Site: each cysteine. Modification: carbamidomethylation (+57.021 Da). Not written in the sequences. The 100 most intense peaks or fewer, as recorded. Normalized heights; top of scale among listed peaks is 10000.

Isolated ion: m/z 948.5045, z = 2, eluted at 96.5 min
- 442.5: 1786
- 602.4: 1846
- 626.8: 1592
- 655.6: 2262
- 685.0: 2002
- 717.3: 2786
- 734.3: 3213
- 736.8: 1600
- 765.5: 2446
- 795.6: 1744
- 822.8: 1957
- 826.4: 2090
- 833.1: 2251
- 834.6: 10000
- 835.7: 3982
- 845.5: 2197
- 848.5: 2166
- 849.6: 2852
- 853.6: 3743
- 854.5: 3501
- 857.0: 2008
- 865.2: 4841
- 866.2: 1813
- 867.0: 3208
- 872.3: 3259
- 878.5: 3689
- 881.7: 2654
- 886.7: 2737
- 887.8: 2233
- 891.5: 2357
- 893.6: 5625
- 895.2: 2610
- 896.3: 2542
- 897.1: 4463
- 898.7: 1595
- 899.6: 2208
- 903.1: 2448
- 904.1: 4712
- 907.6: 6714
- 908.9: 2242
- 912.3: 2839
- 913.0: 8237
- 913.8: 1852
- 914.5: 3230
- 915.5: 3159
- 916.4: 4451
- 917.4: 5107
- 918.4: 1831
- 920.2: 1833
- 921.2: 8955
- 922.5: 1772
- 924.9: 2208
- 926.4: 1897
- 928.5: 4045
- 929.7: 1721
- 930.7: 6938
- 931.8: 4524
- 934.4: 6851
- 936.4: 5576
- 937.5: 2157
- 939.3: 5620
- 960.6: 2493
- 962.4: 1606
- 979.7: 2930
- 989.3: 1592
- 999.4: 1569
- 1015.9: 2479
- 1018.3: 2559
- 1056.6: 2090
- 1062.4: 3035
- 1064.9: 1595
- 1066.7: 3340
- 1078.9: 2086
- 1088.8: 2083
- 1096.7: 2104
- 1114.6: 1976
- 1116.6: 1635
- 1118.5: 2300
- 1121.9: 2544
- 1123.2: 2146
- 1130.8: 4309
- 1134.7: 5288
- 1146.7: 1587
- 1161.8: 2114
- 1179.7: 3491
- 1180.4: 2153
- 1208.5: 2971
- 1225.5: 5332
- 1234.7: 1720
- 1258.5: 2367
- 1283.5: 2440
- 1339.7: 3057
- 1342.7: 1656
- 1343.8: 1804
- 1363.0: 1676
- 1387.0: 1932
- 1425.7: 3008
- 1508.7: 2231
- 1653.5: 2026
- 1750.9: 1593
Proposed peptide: DLPEVYLSTLYDQIVK
Estimated probability: 90%
Modifications: none | Chemical formula: C88H138N18O28 | Intensity explained: 17% | Bond coverage: 8 of 15 | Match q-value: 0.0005 | Precursor neutral mass: 1894.994 Da
Explained peaks:
m/z 602.4: y5
m/z 717.3: b6
m/z 765.5: y6
m/z 834.6: y14 2+
m/z 878.5: y7
m/z 899.6: b8-H2O
m/z 917.4: b8
m/z 918.4: b8 iso1
m/z 939.3: p-H2O 2+
m/z 979.7: y8
m/z 1018.3: b9
m/z 1066.7: y9
m/z 1179.7: y10
m/z 1342.7: y11

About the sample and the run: The peptides result from digestion with trypsin. These are CID spectra. Low-resolution MS/MS; allow 0.5 m/z on fragment masses.